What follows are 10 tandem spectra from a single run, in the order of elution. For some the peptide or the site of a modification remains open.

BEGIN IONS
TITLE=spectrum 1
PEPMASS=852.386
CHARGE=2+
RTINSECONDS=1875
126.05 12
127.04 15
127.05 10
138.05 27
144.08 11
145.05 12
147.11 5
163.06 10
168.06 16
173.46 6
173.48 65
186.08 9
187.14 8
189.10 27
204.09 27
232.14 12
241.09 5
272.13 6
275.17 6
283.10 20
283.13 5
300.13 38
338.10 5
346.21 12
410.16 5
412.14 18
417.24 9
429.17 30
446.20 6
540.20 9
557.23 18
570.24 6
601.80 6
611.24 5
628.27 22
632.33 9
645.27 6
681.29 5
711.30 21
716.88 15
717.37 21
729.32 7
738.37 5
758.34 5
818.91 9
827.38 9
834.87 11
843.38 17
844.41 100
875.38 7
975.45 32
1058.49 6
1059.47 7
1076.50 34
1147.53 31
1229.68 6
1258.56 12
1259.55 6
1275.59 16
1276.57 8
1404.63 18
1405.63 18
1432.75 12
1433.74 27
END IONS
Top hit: [+57.0215]-NQEQATMPDNTAAQK
Confidence: 55%
Identified fragments: a_1 at 144.08, y_1 at 147.11, a_2 at 272.13, y_2 at 275.17, b_2-17 at 283.10, b_2 at 300.13, y_3 at 346.21, b_3-17 at 412.14, y_4 at 417.24, b_3 at 429.17, b_4-17 at 540.20, b_4 at 557.23, b_5-17 at 611.24, b_5 at 628.27, y_6 at 632.33, b_6-18 at 711.30, b_6 at 729.32, y_14-17(2+) at 758.34, y_8-17 at 827.38, parent-18(2+) at 843.38, y_8 at 844.41, y_9 at 975.45, y_10-18 at 1058.49, y_10-17 at 1059.47, y_10 at 1076.50, y_11 at 1147.53, y_12-17 at 1258.56, y_12 at 1275.59, y_13 at 1404.63, y_13+i at 1405.63

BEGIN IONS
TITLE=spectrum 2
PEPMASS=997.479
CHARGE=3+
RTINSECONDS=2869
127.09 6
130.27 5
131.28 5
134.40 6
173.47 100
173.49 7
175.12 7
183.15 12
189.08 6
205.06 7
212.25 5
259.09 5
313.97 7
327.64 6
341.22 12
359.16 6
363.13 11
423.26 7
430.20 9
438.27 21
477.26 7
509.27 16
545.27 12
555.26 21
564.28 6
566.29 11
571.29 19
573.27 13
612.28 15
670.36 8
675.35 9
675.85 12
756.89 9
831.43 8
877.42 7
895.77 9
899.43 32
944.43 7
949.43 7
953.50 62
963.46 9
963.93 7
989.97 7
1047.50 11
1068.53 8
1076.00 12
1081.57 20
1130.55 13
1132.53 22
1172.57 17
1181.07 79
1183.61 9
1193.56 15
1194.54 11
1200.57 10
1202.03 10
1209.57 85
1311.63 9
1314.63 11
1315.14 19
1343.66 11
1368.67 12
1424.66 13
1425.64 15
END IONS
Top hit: unidentified

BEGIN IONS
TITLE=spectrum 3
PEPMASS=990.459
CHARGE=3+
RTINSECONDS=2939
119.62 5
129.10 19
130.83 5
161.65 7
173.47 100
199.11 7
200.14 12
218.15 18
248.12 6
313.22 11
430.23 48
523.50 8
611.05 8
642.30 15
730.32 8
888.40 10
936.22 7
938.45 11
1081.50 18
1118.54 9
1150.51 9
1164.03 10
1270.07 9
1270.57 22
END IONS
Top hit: AKIDDETDTKPEDWDKPENVPDPDAK picked at isotope +1
Confidence: 90%
Identified fragments: y_1-18 at 129.10, b_2 at 200.14, y_2 at 218.15, b_3 at 313.22, y_4 at 430.23, y_6 at 642.30, b_8 at 888.40, y_10 at 1081.50, b_20(2+) at 1164.03, b_22(2+) at 1270.07, b_22(2+)+i at 1270.57

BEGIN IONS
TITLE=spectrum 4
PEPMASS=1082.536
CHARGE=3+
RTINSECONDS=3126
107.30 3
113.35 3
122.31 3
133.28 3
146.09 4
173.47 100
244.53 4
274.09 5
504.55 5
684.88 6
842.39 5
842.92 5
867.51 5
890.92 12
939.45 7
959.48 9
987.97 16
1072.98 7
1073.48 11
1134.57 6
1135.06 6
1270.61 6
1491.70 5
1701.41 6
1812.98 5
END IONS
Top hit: GQSGAPPDAPVPPVPPPPPPAGGSGSGSGSGSGDKPK picked at isotope +1
Confidence: 60%
Identified fragments: y_20(2+) at 842.39, y_21(2+) at 890.92, y_22(2+) at 939.45, y_23(2+) at 987.97, y_26(2+) at 1134.57

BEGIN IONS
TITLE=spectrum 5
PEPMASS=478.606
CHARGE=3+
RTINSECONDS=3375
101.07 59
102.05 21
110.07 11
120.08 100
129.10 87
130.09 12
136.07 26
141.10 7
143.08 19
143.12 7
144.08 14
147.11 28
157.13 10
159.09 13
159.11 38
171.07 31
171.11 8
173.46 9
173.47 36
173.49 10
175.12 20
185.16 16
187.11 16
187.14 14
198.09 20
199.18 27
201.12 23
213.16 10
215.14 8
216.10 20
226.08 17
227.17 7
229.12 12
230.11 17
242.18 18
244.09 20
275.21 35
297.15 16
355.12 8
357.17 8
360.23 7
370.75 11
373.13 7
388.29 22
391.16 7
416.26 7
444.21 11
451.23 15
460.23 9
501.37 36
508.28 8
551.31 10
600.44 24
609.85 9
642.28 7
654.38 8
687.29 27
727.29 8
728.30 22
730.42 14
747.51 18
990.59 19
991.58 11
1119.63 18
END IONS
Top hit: [+57.0215]-ASVENEFVLLKK
Confidence: 70%
Identified fragments: a_1 at 101.07, immonium E at 102.05, immonium F at 120.08, y_1-18 at 129.10, y_1-17 at 130.09, y_1 at 147.11, b_2-18 at 198.09, b_2 at 216.10, y_2 at 275.21, b_3-18 at 297.15, int. ENE-18 at 355.12, int. FVL at 360.23, int. ENE at 373.13, y_3 at 388.29, int. NEF at 391.16, b_4 at 444.21, y_4 at 501.37, y_9-18(2+) at 551.31, y_5 at 600.44, y_10(2+) at 609.85, b_6 at 687.29, y_6 at 747.51, y_8 at 990.59, y_9 at 1119.63

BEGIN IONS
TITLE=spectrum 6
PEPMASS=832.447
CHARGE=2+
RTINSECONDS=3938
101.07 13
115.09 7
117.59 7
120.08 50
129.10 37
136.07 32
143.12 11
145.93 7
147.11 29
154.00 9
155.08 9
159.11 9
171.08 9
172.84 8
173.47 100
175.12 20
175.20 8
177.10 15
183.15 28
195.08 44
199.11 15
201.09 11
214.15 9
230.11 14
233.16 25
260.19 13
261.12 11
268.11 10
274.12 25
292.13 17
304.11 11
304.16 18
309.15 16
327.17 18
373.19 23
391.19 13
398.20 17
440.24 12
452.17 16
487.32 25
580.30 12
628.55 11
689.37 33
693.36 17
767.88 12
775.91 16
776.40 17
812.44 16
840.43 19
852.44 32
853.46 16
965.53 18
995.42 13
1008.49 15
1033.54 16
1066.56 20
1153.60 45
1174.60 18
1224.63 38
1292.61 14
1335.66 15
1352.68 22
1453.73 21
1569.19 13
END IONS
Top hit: LPTQASTLYSN[+0.9840]NIIK
Confidence: 95%
Identified fragments: immonium Q at 101.07, y_1-18 at 129.10, immonium Y at 136.07, y_1 at 147.11, a_2 at 183.15, y_2 at 260.19, int. PTQA at 398.20, b_4 at 440.24, y_4 at 487.32, b_6-18 at 580.30, y_6 at 689.37, y_14(2+) at 775.91, b_8 at 812.44, y_7 at 852.44, y_8 at 965.53, y_9 at 1066.56, y_10 at 1153.60, y_11 at 1224.63, y_12-17 at 1335.66, y_12 at 1352.68, y_13 at 1453.73

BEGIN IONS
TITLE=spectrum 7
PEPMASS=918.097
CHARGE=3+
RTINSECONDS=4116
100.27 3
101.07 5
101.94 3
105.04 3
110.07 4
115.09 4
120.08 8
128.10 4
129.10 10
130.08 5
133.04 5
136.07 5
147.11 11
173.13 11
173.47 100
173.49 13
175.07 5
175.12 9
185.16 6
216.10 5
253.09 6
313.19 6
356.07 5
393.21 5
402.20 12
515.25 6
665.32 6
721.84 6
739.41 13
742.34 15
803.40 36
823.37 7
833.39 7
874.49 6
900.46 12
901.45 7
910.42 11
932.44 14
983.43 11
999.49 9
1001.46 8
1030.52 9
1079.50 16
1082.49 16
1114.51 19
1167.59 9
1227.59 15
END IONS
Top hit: AYHEQLSVADITNAC[+57.0215]FEPSNQMVK
Confidence: 70%
Other contenders: AYHEQLSVADITNAC[+57.0215]FEPANQM[+15.9949]VK (confidence 15%)
Identified fragments (best match): immonium Q at 101.07, immonium H at 110.07, immonium F at 120.08, y_1-18 at 129.10, y_1-17 at 130.08, immonium C(cam) at 133.04, immonium Y at 136.07, y_1 at 147.11, y_7(2+) at 402.20, b_13(2+) at 721.84, b_6 at 742.34, y_7 at 803.40, b_8-18 at 910.42, y_8 at 932.44, b_9 at 999.49, y_9 at 1079.50, b_10 at 1114.51, b_11 at 1227.59

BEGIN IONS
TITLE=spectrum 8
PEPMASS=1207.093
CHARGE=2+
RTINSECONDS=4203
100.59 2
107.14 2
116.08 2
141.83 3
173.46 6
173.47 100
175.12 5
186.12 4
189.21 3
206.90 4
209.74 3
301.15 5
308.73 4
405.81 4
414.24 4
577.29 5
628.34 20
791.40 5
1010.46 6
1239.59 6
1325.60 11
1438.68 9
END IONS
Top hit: [+57.0215]-KDLYANNVLSGGTTMYPGIADR
Confidence: 35%
Identified fragments: y_1 at 175.12, b_1 at 186.12, b_2 at 301.15, b_3 at 414.24, b_4 at 577.29, y_6 at 628.34, y_7 at 791.40, y_13 at 1325.60, y_14 at 1438.68

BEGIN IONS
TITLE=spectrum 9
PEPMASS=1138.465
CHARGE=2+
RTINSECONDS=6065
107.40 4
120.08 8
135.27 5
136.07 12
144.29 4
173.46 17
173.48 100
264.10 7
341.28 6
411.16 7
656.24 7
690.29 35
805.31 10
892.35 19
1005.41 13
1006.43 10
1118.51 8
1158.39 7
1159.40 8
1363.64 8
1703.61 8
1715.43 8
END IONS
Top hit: [+43.0058]-GYFDEEMNEILSDPDDDTK
Confidence: 35%
Identified fragments: immonium F at 120.08, immonium Y at 136.07, b_2 at 264.10, b_3 at 411.16, y_6 at 690.29, y_7 at 805.31, y_8 at 892.35, y_9 at 1005.41, y_10 at 1118.51, b_9 at 1158.39

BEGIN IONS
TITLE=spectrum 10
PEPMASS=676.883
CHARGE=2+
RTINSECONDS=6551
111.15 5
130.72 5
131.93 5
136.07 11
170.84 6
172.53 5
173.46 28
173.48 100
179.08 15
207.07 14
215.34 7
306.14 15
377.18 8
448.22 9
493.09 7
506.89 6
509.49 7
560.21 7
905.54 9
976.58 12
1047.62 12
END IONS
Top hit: [+43.0058]-YVAAYLLAALGGK
Confidence: 40%
Identified fragments: immonium Y at 136.07, a_1 at 179.08, b_1 at 207.07, b_2 at 306.14, b_3 at 377.18, b_4 at 448.22, y_9 at 905.54, y_10 at 976.58, y_11 at 1047.62

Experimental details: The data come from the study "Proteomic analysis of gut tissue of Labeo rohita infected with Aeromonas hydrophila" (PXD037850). organism=Labeo rohita. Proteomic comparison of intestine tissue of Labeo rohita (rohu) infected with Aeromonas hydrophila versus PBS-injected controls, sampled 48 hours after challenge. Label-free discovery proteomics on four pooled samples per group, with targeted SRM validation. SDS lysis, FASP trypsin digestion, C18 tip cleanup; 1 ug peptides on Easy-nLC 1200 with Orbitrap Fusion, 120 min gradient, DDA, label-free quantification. Conditions of this sample: material: intestine tissue; treatment: vehicle (PBS injection); time: 48 hours post infection. Peptides were produced with trypsin as the protease. Spectra were acquired by HCD fragmentation; the instrument was Orbitrap Fusion.